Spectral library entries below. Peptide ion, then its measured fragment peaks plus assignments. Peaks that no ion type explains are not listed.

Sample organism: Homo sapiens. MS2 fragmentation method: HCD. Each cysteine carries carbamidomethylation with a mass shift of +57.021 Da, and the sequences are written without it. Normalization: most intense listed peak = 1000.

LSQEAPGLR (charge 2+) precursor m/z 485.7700
- peak_mz:442.28; intensity:1000; ann:y4
- peak_mz:513.32; intensity:744; ann:y5
- peak_mz:642.36; intensity:627; ann:y6
- peak_mz:376.71; intensity:417; ann:y7-H2O²⁺
- peak_mz:175.12; intensity:314; ann:y1
- peak_mz:221.64; intensity:299; ann:y4²⁺
- peak_mz:173.13; intensity:185; ann:a2
- peak_mz:425.25; intensity:183; ann:y4-NH3
- peak_mz:770.42; intensity:178; ann:y7
- peak_mz:857.45; intensity:171; ann:y8
- peak_mz:216.10; intensity:167; ann:internal SQ
- peak_mz:345.23; intensity:130; ann:y3
- peak_mz:201.12; intensity:124; ann:b2
- peak_mz:624.35; intensity:122; ann:y6-H2O
- peak_mz:753.39; intensity:122; ann:y7-NH3
- peak_mz:240.10; intensity:72; ann:internal QE-H2O
- peak_mz:183.11; intensity:70; ann:b2-H2O
- peak_mz:311.17; intensity:63; ann:b3-H2O
- peak_mz:258.11; intensity:61; ann:internal QE
- peak_mz:158.09; intensity:60; ann:y1-NH3
- peak_mz:155.08; intensity:58; ann:internal PG
- peak_mz:496.29; intensity:55; ann:y5-NH3
- peak_mz:268.17; intensity:53; ann:internal PGL
- peak_mz:288.20; intensity:49; ann:y2
Confidence: 99%

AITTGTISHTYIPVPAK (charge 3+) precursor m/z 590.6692
- peak_mz:157.13; intensity:1000; ann:a2
- peak_mz:315.20; intensity:615; ann:y3
- peak_mz:511.33; intensity:345; ann:y5
- peak_mz:185.13; intensity:285; ann:b2
- peak_mz:793.44; intensity:235; ann:y15²⁺
- peak_mz:129.10; intensity:115; ann:y1-H2O
- peak_mz:147.11; intensity:88; ann:y1
- peak_mz:286.18; intensity:79; ann:b3
- peak_mz:742.91; intensity:69; ann:y14²⁺
- peak_mz:787.48; intensity:68; ann:y7
- peak_mz:1112.62; intensity:68; ann:y10
- peak_mz:369.22; intensity:59; ann:b4-H2O
- peak_mz:692.89; intensity:55; ann:y13²⁺ iso1
- peak_mz:624.41; intensity:54; ann:y6
- peak_mz:692.39; intensity:54; ann:y13²⁺
- peak_mz:203.10; intensity:52; ann:internal TT
- peak_mz:130.09; intensity:52; ann:y1-NH3
- peak_mz:185.09; intensity:49; ann:internal TT-H2O
- peak_mz:297.19; intensity:48; ann:y3-H2O
Confidence: 99%

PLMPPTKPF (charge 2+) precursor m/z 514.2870
- peak_mz:211.14; intensity:1000; ann:b2
- peak_mz:183.15; intensity:922; ann:a2
- peak_mz:686.39; intensity:803; ann:y6
- peak_mz:424.26; intensity:592; ann:internal PPTK
- peak_mz:327.20; intensity:267; ann:internal PTK
- peak_mz:263.14; intensity:253; ann:y2
- peak_mz:589.33; intensity:143; ann:y5
- peak_mz:343.70; intensity:121; ann:y6²⁺
- peak_mz:230.15; intensity:71; ann:internal TK
- peak_mz:296.16; intensity:68; ann:internal PPT
- peak_mz:199.11; intensity:66; ann:internal PT
- peak_mz:342.19; intensity:62; ann:b3
- peak_mz:391.23; intensity:52; ann:y3
- peak_mz:817.43; intensity:40; ann:y7
- peak_mz:201.11; intensity:38; ann:internal MP-CO
- peak_mz:309.19; intensity:37; ann:internal PTK-H2O
- peak_mz:195.11; intensity:32; ann:internal PP
- peak_mz:229.10; intensity:30; ann:internal MP
- peak_mz:324.17; intensity:30; ann:b3-H2O
- peak_mz:427.20; intensity:28; ann:internal MPPT
- peak_mz:326.15; intensity:26; ann:internal MPP
- peak_mz:181.10; intensity:26; ann:internal PT-H2O
- peak_mz:278.15; intensity:24; ann:internal PPT-H2O
- peak_mz:295.17; intensity:24; ann:y5²⁺
- peak_mz:171.11; intensity:21; ann:internal PT-CO
- peak_mz:120.08; intensity:19; ann:Imm-F
- peak_mz:668.38; intensity:17; ann:y6-H2O
- peak_mz:226.15; intensity:16; ann:internal KP
Confidence: 99%

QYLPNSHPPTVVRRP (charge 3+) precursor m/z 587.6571
- peak_mz:678.88; intensity:1000; ann:y12²⁺
- peak_mz:461.29; intensity:288; ann:y8²⁺
- peak_mz:735.42; intensity:258; ann:y13²⁺
- peak_mz:581.65; intensity:254; ann:precursor-H2O³⁺
- peak_mz:452.92; intensity:231; ann:y12³⁺
- peak_mz:630.35; intensity:205; ann:y11²⁺
- peak_mz:264.13; intensity:164; ann:a2
- peak_mz:670.37; intensity:140; ann:y12-NH3²⁺
- peak_mz:292.13; intensity:127; ann:b2
- peak_mz:274.12; intensity:120; ann:b2-H2O
- peak_mz:405.21; intensity:89; ann:b3
- peak_mz:573.33; intensity:86; ann:y10²⁺
- peak_mz:921.57; intensity:82; ann:y8
- peak_mz:387.20; intensity:72; ann:b3-H2O
- peak_mz:529.82; intensity:67; ann:y9²⁺
- peak_mz:621.85; intensity:50; ann:y11-NH3²⁺
- peak_mz:904.54; intensity:50; ann:y8-NH3
- peak_mz:816.95; intensity:50; ann:y14²⁺
- peak_mz:436.19; intensity:46; ann:internal PNSH
- peak_mz:621.34; intensity:44; ann:y11-H2O²⁺
- peak_mz:212.10; intensity:42; ann:internal PN
- peak_mz:412.76; intensity:36; ann:y7²⁺
Confidence: 99%